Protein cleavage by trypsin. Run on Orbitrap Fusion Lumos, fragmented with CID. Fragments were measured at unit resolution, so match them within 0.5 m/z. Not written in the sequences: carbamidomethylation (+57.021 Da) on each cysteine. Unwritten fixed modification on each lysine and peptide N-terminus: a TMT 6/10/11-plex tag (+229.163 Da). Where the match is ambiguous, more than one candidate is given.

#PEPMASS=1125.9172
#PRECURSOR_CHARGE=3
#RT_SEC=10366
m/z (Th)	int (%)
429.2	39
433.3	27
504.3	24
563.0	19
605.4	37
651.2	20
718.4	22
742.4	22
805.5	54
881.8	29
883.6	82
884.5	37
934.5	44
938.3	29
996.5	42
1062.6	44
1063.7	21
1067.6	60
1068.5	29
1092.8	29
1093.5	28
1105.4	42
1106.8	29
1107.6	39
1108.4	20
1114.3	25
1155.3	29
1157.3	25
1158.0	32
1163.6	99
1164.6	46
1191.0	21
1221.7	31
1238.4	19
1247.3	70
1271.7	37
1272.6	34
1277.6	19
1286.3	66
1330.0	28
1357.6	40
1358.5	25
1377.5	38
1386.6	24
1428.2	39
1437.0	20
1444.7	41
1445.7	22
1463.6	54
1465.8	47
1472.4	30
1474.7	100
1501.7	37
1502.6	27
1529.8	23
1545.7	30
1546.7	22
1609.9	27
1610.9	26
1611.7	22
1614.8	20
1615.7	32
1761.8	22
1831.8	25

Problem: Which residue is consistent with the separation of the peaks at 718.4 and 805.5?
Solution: Delta = 87.1; match: serine (S) (residue mass 87.0).

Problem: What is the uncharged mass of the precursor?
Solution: 3374.730 Da = 3 × (m/z − 1.00728).

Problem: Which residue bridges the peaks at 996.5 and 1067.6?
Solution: The step is 71.1; alanine (A) has residue mass 71.0 and matches it.

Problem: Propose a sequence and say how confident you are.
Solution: AQPLEDLAGFTELSETSGHTQESLTAGK
Estimated confidence: firm, 99%
Alternative assignments: none

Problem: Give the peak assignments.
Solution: [(433.3, "y2"), (504.3, "y3"), (605.4, "y4"), (718.4, "y5"), (805.5, "y6"), (934.5, "y7"), (1062.6, "y8"), (1163.6, "y9"), (651.2, "y10++"), (1357.6, "y11"), (1444.7, "y12"), (1545.7, "y13"), (1761.8, "y15"), (881.8, "y15++"), (938.3, "y16++"), (1155.3, "y20++"), (1191.0, "y21++"), (1247.3, "y22++"), (1474.7, "y26++"), (429.2, "b2"), (883.6, "b6"), (996.5, "b7"), (1067.6, "b8"), (563.0, "b9++"), (1271.7, "b10"), (1501.7, "b12"), (1614.8, "b13"), (1158.0, "b20++"), (1221.7, "b21++"), (1286.3, "b22++"), (1330.0, "b23++"), (1386.6, "b24++"), (1437.0, "b25++"), (1472.4, "b26++"), (884.5, "b6 isotope"), (1063.7, "y8 isotope"), (1068.5, "b8 isotope"), (1164.6, "y9 isotope"), (1272.6, "b10 isotope"), (1358.5, "y11 isotope"), (1445.7, "y12 isotope"), (1502.6, "b12 isotope"), (1546.7, "y13 isotope")]

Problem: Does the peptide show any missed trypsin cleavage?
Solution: No missed cleavages.